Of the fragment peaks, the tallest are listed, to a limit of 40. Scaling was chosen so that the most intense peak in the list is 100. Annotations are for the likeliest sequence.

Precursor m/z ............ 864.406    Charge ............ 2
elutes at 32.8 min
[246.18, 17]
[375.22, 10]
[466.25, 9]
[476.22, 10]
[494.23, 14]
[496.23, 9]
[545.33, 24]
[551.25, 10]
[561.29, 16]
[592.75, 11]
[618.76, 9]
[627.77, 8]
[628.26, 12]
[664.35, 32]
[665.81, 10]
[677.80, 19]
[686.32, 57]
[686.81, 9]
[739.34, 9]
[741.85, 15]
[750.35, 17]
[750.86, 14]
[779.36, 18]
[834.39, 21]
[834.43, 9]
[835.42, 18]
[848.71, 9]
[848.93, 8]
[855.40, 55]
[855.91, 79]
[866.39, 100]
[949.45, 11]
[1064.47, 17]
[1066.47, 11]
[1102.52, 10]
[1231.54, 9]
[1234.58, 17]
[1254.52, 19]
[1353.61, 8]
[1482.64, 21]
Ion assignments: 246.18 -> y2, 375.22 -> y3, 545.33 -> y5, 834.43 -> y8, 949.45 -> y9, 1064.47 -> y10, 1234.58 -> y12, 686.32 -> y13 2+, 750.35 -> y14 2+, 494.23 -> b4, 551.25 -> b5, 664.35 -> b6, 779.36 -> b7, 1254.52 -> b12, 627.77 -> b12 2+, 1353.61 -> b13, 1482.64 -> b14, 677.80 -> y13-NH3 2+, 741.85 -> y14-NH3 2+, 476.22 -> b4-H2O, 618.76 -> b12-H2O 2+, 855.40 -> precursor-H2O 2+, 855.91 -> precursor-NH3 2+, 628.26 -> b12 2+ isotope
Peptide matches:
1) EVQHGIDDSSDAVEVK	0.99
Elemental formula: C71H114N20O30
Calculated mass: 1726.8010 Da
Intensity explained: 65%
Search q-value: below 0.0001
Source protein: Brevican core protein (BCAN, Q96GW7)
Organism: Homo sapiens
Precursor neutral mass: 1726.797 Da
Peptide ends: one end was not made by the enzyme

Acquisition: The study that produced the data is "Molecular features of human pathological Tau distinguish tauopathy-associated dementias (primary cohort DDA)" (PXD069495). The sample was taken from Homo sapiens. Sample conditions: material: cerebral cortex; clinical group: chronic traumatic encephalopathy; extract: sarkosyl-insoluble fraction. Cleaved with trypsin. Measured on timsTOF Pro.